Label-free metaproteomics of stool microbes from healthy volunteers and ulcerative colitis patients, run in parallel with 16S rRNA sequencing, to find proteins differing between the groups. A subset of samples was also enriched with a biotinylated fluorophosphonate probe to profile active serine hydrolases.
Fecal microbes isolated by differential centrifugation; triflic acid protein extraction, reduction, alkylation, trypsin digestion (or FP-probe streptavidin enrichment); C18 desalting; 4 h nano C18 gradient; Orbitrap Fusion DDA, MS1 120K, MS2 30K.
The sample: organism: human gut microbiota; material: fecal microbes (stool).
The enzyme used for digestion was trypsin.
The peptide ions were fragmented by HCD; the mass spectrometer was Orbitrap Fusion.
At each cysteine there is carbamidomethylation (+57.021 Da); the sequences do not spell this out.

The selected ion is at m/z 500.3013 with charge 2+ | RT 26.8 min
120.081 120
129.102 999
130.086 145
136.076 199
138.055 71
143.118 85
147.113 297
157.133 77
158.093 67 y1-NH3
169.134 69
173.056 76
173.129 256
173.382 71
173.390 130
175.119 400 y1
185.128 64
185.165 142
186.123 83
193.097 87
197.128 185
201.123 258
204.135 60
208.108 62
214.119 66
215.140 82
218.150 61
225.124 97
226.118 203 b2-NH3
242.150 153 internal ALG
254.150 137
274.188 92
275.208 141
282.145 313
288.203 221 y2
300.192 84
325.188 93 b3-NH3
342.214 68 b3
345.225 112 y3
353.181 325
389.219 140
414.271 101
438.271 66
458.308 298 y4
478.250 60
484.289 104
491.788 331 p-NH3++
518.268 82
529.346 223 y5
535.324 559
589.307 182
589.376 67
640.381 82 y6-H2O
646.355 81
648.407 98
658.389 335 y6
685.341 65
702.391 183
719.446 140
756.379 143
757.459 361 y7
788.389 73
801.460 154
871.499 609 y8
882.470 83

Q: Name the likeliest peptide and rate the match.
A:
1) KNVEALGLR (99%)

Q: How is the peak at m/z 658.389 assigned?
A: The peak at m/z 658.389 is y6: the last 6 residues (EALGLR), charge 1+.

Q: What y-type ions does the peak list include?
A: y1, y2, y3, y4, y5, y6, y7 and y8.

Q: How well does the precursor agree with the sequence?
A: m/z (calc) = 500.3009; error = +0.8 ppm.

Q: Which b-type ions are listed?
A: b3.